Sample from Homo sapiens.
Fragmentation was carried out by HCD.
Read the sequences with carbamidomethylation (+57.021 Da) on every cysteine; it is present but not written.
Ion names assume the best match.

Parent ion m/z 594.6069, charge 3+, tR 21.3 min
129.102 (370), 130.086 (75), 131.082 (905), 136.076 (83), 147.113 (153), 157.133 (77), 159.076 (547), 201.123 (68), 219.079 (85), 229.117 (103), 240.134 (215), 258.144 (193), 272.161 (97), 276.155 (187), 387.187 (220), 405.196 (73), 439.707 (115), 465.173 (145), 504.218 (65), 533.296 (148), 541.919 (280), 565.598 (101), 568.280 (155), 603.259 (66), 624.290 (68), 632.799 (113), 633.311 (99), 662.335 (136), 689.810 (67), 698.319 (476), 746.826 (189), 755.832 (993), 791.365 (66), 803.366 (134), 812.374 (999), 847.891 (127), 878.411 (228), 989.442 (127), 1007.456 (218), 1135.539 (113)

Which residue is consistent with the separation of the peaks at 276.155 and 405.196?
That is a gap of 129.041, so it matches glutamate (E) (residue mass 129.043).

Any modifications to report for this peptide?
No modification to report.

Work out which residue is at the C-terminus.
Lysine, symbol K.

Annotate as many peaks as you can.
y1 147.113, y2 276.155, y3 405.196, y4 533.296, y5 662.335, y7 878.411, y7^2 439.707, y8 1007.456, y9 1135.539, y9^2 568.280, y10^2 632.799, y11^2 698.319, y12^2 755.832, y13^2 812.374, y13^3 541.919, y14^2 847.891, y14^3 565.598, b2 159.076, b3 272.161, b4 387.187, y1-H2O 129.102, y1-NH3 130.086, y2-H2O 258.144, y8-H2O 989.442, y10-NH3^2 624.290, y11-NH3^2 689.810, y12-H2O^2 746.826, y13-H2O^2 803.366, a2 131.082, internal LD-CO 201.123, internal LD 229.117

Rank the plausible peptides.
SALDMEKESEEKEEK
How sure: confident, 99%